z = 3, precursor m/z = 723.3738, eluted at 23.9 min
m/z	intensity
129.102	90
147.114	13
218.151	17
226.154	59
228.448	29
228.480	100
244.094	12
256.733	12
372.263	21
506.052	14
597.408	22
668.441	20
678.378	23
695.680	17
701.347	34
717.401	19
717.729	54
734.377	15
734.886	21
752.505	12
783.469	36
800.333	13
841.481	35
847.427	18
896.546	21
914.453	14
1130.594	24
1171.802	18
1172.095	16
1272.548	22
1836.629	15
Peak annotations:
y1	147.114
y3	372.263
y5	597.408
y6	668.441
y7	783.469
y8	896.546
y13^2+	734.377
b6	701.347
b11	1272.548
y1-18	129.102
Ranking:
1. VTKNEEPSEEEIDAPKPKK (90%)
Mods: none
Elemental formula: C93H154N24O35
Error: -0.6 ppm
Share of listed intensity explained: 35%
Bond coverage: 7 of 18
Organism: Homo sapiens
Residues the ladder does not order: V1-E6, P7-E11, P15-K16, P17-K18

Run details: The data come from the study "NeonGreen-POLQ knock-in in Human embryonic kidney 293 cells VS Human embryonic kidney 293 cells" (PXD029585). Sampled organism(s): Homo sapiens. Recorded for this sample: strain: HEK-293T; material: nuclear extract; extract: mNeonGreen-Trap immunoprecipitation. Proteolytic enzyme: trypsin. The spectra come from Orbitrap Exploris 480, and fragmentation was by HCD.